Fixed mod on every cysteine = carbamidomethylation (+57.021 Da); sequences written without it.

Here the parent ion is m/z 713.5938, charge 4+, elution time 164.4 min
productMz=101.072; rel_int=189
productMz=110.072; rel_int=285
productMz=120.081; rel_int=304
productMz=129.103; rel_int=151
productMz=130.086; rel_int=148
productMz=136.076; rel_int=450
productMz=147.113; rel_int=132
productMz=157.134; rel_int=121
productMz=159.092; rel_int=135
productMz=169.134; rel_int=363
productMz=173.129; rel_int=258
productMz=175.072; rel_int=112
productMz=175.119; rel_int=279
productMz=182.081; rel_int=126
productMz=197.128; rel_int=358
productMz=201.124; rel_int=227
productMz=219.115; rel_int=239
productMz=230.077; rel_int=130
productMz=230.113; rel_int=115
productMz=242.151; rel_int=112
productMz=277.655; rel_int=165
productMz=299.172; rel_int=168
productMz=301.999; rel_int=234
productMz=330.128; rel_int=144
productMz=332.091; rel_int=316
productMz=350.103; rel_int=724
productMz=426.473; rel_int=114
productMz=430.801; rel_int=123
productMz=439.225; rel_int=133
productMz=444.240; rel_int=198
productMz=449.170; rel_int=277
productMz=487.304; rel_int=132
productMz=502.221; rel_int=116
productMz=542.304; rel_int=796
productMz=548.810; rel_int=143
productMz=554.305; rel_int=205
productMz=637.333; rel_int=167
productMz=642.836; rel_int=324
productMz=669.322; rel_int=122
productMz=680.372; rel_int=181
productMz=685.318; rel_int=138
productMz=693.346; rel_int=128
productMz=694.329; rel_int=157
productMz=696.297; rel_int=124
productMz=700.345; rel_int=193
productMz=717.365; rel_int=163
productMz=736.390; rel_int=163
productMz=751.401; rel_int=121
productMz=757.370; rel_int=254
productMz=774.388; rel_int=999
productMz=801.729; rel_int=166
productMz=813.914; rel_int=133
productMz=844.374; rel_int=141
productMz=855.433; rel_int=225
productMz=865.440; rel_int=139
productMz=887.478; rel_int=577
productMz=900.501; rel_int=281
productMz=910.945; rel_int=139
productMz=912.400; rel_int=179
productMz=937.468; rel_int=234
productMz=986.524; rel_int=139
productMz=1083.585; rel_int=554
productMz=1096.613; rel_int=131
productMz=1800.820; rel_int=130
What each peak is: y1+ +R at 175.119 | y4+ +HLE at 554.305 | y4++ at 277.655 | y5+ +Y at 717.365 | y6+ +G at 774.388 | y7+ +I at 887.478 | y7++ at 444.240 | y8+ +V at 986.524 | y9+ +P at 1083.585 | y9++ at 542.304 | y12++ +GGS at 642.836 | y13++ +N(+0.98) at 700.345 | y14++ +N at 757.370 | y16++ +PV at 855.433 | y21+++ at 801.729 | b3+ +DSM(+15.99) at 350.103 | b4+ +V at 449.170 | y17-H2O++ at 910.945 | b3-H2O+ at 332.091 | a2+ at 175.072 | int PV-CO at 169.134 | int PV at 197.128 | int NN(+0.98) at 230.077 | int IQ at 242.151 | immonium Q at 101.072 | immonium H at 110.072 | immonium Y at 136.076 | immonium W at 159.092
Peptide candidates: {"DSM(+15.99)VIQWHEPVNN(+0.98)GGSPVIGYHLER": 0.95}
Elemental formula: C125H187N35O40S
Calculated mass: 2850.3395 Da
Intensity explained: 60%
Backbone bonds with an ion: 13 of 24
Protein: Titin (TTN, Q8WZ42)
Position in protein: 24364-24388
Protein's organism: Homo sapiens
Precursor neutral mass: 2850.346 Da

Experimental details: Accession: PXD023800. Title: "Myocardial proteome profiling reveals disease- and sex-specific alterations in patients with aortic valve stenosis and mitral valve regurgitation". Sample: Homo sapiens. Conditions of this sample: run type: pooled QC; method: Q Exactive HF-X, label-free data-dependent acquisition, unfractionated. Digest: trypsin. Method used for fragmentation: HCD.